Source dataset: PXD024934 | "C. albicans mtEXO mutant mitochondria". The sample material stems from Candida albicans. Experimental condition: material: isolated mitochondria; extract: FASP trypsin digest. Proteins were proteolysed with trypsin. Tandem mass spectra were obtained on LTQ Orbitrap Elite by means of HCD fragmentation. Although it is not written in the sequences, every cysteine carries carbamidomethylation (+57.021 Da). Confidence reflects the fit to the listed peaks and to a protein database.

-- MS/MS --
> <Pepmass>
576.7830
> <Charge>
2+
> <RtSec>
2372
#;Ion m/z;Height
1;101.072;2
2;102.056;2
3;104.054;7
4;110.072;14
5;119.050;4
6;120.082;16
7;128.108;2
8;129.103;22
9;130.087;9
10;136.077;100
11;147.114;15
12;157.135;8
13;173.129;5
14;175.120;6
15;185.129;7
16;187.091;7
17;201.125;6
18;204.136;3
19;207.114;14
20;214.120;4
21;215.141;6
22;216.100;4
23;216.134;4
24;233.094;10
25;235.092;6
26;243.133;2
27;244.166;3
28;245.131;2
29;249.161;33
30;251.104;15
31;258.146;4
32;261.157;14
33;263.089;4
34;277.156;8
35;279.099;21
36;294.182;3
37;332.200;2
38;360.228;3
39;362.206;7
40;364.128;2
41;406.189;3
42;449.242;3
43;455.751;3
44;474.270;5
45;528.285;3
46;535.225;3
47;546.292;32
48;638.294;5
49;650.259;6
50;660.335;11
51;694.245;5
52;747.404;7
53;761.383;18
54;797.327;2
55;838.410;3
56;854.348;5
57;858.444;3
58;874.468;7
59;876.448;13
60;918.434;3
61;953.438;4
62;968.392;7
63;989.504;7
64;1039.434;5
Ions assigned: {"y1-H2O": 129.103, "y1-NH3": 130.087, "imm Y": 136.077, "y1": 147.114, "y2": 204.136, "int. IT": 215.141, "int. TN": 216.100, "a2": 251.104, "y3": 261.157, "b2": 279.099, "y4": 362.206, "y5": 449.242, "y6-H2O": 528.285, "y6": 546.292, "y7": 660.335, "y8": 761.383, "y9": 874.468, "y10": 989.504}
Call: YDITNPSTGGK
P(correct): 0.99
Lower-ranked matches: none close
Modifications: none
Explained intensity: 52%
Bond coverage: 10 of 10
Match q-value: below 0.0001
Observed mass: 1151.551 Da
Order taken from the database: none
Probable co-eluting peptide: YLESSVNVNK, charge 2, m/z 576.80; its peaks: b2 277.156, y3 360.228, y4 474.270, y7 747.404, y8 876.448